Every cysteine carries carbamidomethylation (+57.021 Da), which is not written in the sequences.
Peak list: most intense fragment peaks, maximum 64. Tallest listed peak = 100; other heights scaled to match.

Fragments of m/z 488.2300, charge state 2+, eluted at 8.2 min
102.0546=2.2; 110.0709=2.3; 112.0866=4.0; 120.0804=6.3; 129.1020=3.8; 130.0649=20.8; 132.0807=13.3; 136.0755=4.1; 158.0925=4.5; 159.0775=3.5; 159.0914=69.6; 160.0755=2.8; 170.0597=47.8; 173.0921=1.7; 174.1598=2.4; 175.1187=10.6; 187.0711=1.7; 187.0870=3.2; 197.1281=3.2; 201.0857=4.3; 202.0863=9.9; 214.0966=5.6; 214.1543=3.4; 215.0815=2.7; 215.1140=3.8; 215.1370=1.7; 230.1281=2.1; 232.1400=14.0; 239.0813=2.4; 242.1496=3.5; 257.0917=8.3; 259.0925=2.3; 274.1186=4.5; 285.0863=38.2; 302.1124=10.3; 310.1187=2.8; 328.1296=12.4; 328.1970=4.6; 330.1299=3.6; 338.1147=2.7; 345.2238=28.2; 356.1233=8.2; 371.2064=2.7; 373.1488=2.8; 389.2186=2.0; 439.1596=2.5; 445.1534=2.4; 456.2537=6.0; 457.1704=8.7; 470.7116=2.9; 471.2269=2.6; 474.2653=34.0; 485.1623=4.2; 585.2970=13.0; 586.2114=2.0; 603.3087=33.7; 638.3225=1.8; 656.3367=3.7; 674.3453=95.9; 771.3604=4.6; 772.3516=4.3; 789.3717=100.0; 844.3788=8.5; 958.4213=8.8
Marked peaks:
| m/z | ion |
|---|---|
| 175.1187 | y1 +R |
| 232.1400 | y2 +G |
| 345.2238 | y3 +L |
| 474.2653 | y4 +E |
| 603.3087 | y5 +E |
| 674.3453 | y6 +A |
| 789.3717 | y7 +D |
| 302.1124 | b2 +WD |
| 373.1488 | b3 +A |
| 158.0925 | y1-17 |
| 215.1140 | y2-17 |
| 328.1970 | y3-17 |
| 456.2537 | y4-18 |
| 585.2970 | y5-18 |
| 656.3367 | y6-18 |
| 771.3604 | y7-18 |
| 772.3516 | y7-17 |
| 274.1186 | a2 |
| 159.0775 | internal-DA-28 |
| 173.0921 | internal-AE-28 |
| 187.0711 | internal-DA |
| 201.0857 | internal-AE |
| 259.0925 | internal-EE |
| 330.1299 | internal-AEE |
| 445.1534 | internal-DAEE |
| 102.0546 | imm. E |
| 112.0866 | imm. R-17 |
| 159.0914 | imm. W |
Top hit: WDAEELGR
Reliability: 99%
Mods: none | Error: -0.3 ppm | Intensity explained: 65%

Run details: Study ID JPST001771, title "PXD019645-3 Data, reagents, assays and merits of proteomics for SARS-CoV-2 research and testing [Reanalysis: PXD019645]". Recorded for this sample: material: cells. The peptides result from digestion with trypsin. The peptides were measured on Orbitrap Fusion Lumos.